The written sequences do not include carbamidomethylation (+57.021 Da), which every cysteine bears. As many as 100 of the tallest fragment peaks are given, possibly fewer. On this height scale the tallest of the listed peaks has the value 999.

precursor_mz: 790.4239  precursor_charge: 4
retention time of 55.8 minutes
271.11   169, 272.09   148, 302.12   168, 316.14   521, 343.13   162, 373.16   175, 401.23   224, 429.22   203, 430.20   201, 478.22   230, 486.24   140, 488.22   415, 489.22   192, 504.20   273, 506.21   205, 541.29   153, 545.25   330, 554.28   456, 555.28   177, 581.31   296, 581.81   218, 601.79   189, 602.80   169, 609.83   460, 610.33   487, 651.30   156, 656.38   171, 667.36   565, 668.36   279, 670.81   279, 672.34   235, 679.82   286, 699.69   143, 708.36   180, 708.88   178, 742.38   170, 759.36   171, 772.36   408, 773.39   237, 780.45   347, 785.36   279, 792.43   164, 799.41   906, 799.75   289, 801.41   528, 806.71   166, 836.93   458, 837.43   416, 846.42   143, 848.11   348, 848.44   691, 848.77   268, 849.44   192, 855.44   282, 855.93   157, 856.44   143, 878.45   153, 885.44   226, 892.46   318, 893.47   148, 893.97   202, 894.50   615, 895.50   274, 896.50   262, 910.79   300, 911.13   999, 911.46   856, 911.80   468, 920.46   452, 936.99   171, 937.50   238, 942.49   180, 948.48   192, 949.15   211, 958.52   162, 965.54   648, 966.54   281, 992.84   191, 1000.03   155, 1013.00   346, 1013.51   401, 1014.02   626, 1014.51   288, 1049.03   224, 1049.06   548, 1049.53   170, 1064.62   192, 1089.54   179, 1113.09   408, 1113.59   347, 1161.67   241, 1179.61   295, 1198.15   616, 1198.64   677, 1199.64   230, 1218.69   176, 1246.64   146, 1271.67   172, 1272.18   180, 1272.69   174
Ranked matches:
* LAMIGMFGLEVQNHVTAQGPVANLIEHLR | very strong
Mods: none
Chemical formula: C140H228N40O39S2
Monoisotopic mass: 3157.6529 Da
Precursor mass error: +4.3 ppm
Share of listed intensity explained: 36%
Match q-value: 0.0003
Residues whose order the peaks leave open: L1-M3, G8-L9, V11-N13, H14-Q18, E26-R29
Fragment annotation: 554.28 y(4), 667.36 y(5), 780.45 y(6), 894.50 y(7), 965.54 y(8), 1064.62 y(9), 1161.67 y(10), 1218.69 y(11), 609.83 y(11)^2, 878.45 y(16)^2, 1049.06 y(19)^2, 1113.09 y(20)^2, 1198.64 y(22)^2, 799.41 y(22)^3, 1271.67 y(23)^2, 848.44 y(23)^3, 911.13 y(25)^3, 316.14 b(3), 429.22 b(4), 486.24 b(5), 1246.64 b(24)^2, 271.11 y(2)-NH3, 401.23 a(4), 948.48 y(8)-NH3 or y(26)^3, 555.28 y(4) M+1, 668.36 y(5) M+1, 895.50 y(7) M+1, 966.54 y(8) M+1

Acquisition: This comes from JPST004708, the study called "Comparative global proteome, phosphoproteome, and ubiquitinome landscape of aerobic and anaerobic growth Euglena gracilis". Derived from Euglena gracilis. The sample: strain: NIES-48; material: cells; treatment: anaerobic (sealed, dark, no shaking, 2 days); medium: nitrogen-free modified Cramer-Myers medium pH 3.5; extract: K-epsilon-GG ubiquitin remnant peptide enrichment; method: timsTOF HT, 60 min gradient, DDA. Digestion of the proteins employed trypsin. MS2 resolution: low (0.5 m/z tolerance).